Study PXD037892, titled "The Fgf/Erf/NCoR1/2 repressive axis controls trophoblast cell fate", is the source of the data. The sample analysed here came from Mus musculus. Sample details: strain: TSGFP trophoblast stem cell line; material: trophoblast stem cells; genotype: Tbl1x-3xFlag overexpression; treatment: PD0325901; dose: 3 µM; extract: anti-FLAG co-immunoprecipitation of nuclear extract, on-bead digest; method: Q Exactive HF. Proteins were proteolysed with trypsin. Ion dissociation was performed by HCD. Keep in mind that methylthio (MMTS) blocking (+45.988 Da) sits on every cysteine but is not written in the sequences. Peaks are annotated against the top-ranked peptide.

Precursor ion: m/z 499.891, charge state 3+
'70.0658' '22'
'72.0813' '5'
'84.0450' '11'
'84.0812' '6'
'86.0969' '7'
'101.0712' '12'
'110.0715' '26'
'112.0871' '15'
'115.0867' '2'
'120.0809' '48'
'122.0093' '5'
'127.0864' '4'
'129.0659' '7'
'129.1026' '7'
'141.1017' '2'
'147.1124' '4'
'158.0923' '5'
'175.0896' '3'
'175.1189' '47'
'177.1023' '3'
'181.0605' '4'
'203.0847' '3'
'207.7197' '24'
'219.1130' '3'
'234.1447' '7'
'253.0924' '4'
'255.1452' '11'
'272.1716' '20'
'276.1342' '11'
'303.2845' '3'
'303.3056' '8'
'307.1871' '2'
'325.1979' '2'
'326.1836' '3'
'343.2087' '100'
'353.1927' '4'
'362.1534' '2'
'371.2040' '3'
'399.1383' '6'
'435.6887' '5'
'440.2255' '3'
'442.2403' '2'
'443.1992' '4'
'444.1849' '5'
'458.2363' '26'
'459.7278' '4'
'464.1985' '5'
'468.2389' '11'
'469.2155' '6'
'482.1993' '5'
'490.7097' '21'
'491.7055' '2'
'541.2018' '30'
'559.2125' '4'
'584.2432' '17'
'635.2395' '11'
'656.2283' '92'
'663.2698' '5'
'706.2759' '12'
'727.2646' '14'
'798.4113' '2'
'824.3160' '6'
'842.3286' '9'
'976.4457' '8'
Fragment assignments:
| m/z | ion |
|---|---|
| 147.1124 | y1+ |
| 234.1447 | y2+ |
| 371.2040 | y3+ |
| 442.2403 | y4+ |
| 798.4113 | y7+ |
| 468.2389 | y8++ |
| 129.1026 | y1-H2O+ |
| 353.1927 | y3-H2O+ |
| 177.1023 | y3-H2O++ |
| 459.7278 | y8-NH3++ |
| 399.1383 | b7-H2O++ |
| 101.0712 | a1+ |
| 72.0813 | imm V |
| 84.0450 | imm Q-NH3 |
| 84.0812 | imm K-NH3 |
| 86.0969 | imm L/I |
| 110.0715 | imm H |
Possible identities:
- QDACVHDLQAHSK, probability 90%
Mods: only the fixed ones
Chemical formula: C60H96N20O21S2
Calculated mass: 1496.6500 Da
Explained intensity: 16%
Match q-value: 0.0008
From protein: F-box-like/WD repeat-containing protein TBL1X (Tbl1x, Q9QXE7)
Location: 393-405